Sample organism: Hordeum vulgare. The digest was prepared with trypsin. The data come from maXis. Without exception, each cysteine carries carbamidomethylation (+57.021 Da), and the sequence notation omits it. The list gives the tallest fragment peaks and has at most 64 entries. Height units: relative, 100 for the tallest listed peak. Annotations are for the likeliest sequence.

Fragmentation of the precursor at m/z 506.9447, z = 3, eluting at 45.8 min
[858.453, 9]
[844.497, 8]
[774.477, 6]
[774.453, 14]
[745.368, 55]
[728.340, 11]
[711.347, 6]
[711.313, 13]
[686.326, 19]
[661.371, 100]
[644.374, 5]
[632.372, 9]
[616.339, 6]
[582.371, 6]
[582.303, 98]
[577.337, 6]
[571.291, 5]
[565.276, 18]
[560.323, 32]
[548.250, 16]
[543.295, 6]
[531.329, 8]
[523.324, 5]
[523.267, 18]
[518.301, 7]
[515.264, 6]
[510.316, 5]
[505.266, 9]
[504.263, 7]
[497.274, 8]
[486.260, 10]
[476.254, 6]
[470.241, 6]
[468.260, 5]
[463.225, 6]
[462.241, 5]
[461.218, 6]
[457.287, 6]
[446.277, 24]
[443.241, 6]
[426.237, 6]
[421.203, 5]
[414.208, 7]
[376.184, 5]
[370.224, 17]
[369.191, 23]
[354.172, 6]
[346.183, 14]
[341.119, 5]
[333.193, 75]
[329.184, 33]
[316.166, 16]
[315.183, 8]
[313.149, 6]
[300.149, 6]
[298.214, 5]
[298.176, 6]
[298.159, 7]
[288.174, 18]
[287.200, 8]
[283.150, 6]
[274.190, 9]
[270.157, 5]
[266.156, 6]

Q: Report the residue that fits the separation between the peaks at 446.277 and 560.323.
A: The difference is 114.046, which corresponds to asparagine (N), residue mass 114.043.

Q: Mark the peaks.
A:
333.193: y2 +WK
446.277: y3 +I
560.323: y4 +N
661.371: y5 +T
774.453: y6 +L
370.224: b3 +NVR
582.303: b5 +PD
745.368: b6 +Y
858.453: b7 +L
315.183: y2-H2O
316.166: y2-NH3
543.295: y4-NH3
565.276: b5-NH3
728.340: b6-NH3
329.184: int(LTN)
369.191: int(RPD)
468.260: int(VRPD)
515.264: int(TNIW)

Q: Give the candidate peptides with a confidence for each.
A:
1. NVRPDYLTNIWK (99%)

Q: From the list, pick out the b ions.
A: b3, b5, b6 and b7.

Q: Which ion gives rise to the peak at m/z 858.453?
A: The peak at m/z 858.453 belongs to b7, i.e. the first 7 residues (NVRPDYL), charge 1+.

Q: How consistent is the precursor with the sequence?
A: Calculation gives m/z 506.9403, hence an error of +8.7 ppm.